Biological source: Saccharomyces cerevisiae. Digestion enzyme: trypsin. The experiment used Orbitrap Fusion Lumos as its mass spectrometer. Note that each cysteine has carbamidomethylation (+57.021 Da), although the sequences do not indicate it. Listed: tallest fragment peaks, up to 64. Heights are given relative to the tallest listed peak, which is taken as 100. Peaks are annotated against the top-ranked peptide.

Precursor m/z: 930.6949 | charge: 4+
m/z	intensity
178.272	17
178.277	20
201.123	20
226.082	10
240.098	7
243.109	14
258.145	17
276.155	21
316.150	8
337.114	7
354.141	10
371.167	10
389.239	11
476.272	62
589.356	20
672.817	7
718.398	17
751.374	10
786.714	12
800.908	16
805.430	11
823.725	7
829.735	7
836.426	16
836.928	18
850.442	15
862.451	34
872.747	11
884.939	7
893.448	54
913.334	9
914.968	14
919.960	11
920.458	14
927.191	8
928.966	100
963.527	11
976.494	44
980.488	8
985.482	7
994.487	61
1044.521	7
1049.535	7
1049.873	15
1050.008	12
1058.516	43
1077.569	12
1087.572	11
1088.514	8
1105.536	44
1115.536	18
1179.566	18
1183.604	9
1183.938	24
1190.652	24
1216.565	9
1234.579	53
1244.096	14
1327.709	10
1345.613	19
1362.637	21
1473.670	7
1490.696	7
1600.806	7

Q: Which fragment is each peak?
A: 201.123 [a2] | 243.109 [int(QN)] | 258.145 [y2-H2O] | 276.155 [y2] | 316.150 [b3] | 371.167 [int(QNQ)] | 389.239 [y3] | 476.272 [y4] | 589.356 [y5] | 672.817 [y12-H2O(2+)] | 718.398 [y6] | 751.374 [b7] | 786.714 [b22(3+)] | 800.908 [b15(2+)] | 805.430 [y7] | 836.426 [b16(2+)] | 836.928 [b16(2+) M+1] | 850.442 [b8] | 862.451 [y8] | 884.939 [b17-NH3(2+)] | 893.448 [b17(2+)] | 919.960 [b18-H2O(2+)] | 920.458 [b18-NH3(2+)] | 928.966 [b18(2+)] | 963.527 [b9] | 976.494 [y9] | 985.482 [b19-H2O(2+)] | 994.487 [b19(2+)] | 1050.008 [b20-NH3(2+)] | 1058.516 [b20(2+)] | 1077.569 [b10] | 1088.514 [y10-NH3] | 1105.536 [y10] | 1115.536 [b21(2+)] | 1179.566 [b22(2+)] | 1190.652 [b11] | 1216.565 [y11-H2O] | 1234.579 [y11] | 1327.709 [b12] | 1345.613 [y12-NH3] | 1362.637 [y12] | 1473.670 [y13-NH3] | 1490.696 [y13] | 1600.806 [b15]

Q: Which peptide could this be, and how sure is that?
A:
1) DISIANHVINIHTGN(deam)ANAMQNQQEENGSEISIEK (very likely, 90%)

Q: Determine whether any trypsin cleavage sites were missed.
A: None.

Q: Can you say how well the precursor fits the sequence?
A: The calculated m/z is 930.6946, so the error is +0.3 ppm.